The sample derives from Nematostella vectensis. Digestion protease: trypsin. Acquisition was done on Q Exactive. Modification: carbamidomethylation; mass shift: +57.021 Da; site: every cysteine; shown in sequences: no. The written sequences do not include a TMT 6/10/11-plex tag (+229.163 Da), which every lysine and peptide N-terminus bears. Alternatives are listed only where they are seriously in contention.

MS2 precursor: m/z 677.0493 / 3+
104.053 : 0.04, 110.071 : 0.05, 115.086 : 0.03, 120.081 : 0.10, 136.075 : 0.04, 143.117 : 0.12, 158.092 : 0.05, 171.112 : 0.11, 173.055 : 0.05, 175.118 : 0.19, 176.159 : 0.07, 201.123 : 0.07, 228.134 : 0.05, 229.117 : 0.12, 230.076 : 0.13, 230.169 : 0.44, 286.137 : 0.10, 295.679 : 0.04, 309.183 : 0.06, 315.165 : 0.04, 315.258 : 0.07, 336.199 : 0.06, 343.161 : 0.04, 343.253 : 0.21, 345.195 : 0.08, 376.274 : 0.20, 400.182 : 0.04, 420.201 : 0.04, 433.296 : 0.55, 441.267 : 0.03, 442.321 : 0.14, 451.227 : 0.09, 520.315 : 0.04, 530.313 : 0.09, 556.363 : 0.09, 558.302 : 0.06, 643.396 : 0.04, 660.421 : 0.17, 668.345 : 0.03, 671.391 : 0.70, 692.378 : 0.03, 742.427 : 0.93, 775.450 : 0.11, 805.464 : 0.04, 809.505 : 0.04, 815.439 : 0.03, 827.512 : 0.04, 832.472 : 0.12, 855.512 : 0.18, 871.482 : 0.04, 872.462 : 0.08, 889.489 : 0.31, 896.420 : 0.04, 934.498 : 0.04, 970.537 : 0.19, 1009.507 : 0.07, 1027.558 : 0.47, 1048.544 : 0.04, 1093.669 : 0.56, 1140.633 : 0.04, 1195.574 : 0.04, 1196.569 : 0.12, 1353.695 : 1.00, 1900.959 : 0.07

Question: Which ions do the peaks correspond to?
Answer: 376.274 y(1) | 433.296 y(2) | 660.421 y(4) | 775.450 y(5) | 832.472 y(6) | 889.489 y(7) | 343.253 b(1) | 442.321 b(2) | 556.363 b(3) | 671.391 b(4) | 742.427 b(5) | 855.512 b(6) | 970.537 b(7) | 1027.558 b(8) | 1140.633 b(9) | 643.396 y(4)-NH3 | 815.439 y(6)-NH3 | 871.482 y(7)-H2O | 872.462 y(7)-NH3 | 315.258 a(1) | 827.512 a(6) | 143.117 internal GL-CO | 171.112 internal GL | 173.055 internal DG | 201.123 internal LD-CO | 228.134 internal LN | 229.117 internal LD | 230.076 internal ND | 286.137 internal LDG | 343.161 internal DLN | 400.182 internal VNDA | 230.169 intact tag

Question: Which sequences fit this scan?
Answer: IVNDALDGLGGDLNGK
Certainty: 0.99